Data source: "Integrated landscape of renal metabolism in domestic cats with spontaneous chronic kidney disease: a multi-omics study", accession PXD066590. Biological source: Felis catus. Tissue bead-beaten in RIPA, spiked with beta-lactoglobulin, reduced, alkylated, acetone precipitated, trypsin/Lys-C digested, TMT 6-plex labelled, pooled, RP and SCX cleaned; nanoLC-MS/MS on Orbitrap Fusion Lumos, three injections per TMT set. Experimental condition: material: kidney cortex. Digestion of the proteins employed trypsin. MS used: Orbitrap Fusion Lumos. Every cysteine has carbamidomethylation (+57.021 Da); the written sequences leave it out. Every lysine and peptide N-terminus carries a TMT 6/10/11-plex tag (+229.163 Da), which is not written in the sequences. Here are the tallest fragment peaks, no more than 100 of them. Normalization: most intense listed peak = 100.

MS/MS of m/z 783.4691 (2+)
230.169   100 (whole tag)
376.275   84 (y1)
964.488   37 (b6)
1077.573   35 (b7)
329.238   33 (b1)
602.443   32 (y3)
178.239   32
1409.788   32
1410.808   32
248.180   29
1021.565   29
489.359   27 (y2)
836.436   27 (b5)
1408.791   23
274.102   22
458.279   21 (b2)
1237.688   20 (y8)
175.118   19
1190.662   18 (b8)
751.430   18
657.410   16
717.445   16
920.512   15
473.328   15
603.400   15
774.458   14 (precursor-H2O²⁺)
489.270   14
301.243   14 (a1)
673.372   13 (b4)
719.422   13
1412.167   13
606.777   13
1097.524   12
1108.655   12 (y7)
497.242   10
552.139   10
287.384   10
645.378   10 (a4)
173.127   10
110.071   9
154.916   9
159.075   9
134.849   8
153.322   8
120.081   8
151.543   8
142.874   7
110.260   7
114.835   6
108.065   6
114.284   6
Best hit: VESQYQLLK
Match probability: 99%
Elemental formula: C66[13C]8H122N14[15N]2O20
Error: +0.4 ppm
From protein: IKBKB interacting protein (IKBIP, A0ABI7Z4U2)
Species: Felis catus
Residues the ladder does not order: S3-Q4